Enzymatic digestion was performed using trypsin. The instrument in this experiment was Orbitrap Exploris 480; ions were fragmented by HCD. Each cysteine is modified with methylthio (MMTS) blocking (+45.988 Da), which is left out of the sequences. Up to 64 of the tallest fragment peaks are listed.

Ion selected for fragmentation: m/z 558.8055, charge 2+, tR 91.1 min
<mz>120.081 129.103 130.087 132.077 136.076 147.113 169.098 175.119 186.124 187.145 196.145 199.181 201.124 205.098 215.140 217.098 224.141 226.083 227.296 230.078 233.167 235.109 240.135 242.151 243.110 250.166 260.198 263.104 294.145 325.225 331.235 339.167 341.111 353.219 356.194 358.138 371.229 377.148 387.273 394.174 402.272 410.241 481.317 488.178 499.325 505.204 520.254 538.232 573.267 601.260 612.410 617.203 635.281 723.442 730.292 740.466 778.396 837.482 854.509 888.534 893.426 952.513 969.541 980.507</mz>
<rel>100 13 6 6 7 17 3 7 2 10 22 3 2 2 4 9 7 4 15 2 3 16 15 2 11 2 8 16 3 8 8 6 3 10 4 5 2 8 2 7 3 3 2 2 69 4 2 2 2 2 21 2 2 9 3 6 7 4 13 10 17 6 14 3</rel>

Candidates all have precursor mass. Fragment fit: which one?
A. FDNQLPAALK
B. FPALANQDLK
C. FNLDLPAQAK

FDNQLPAALK (A). For the b and y ions, the match counts are 13 for A, 3 for B and 2 for C.

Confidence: 99%
Identified fragments: 120.08 immonium F, 499.33 y5, 612.41 y6, 147.11 y1, 263.10 b2, 235.11 a2, 240.14 PAA internal, 969.54 y9, 129.10 y1-H2O, 854.51 y8, 243.11 NQ internal, 353.22 LPAA internal, 723.44 y7-NH3, 331.24 y3, 377.15 b3, 260.20 y2, 130.09 y1-NH3, 740.47 y7, 952.51 y9-NH3, 358.14 DNQ internal, 356.19 NQL internal, 837.48 y8-NH3, 505.20 b4, 402.27 y4, 410.24 QLPA internal, 169.10 PA internal, 230.08 DN internal, 242.15 QL internal, 488.18 b4-NH3, 601.26 b5-NH3, 250.17 y5^2+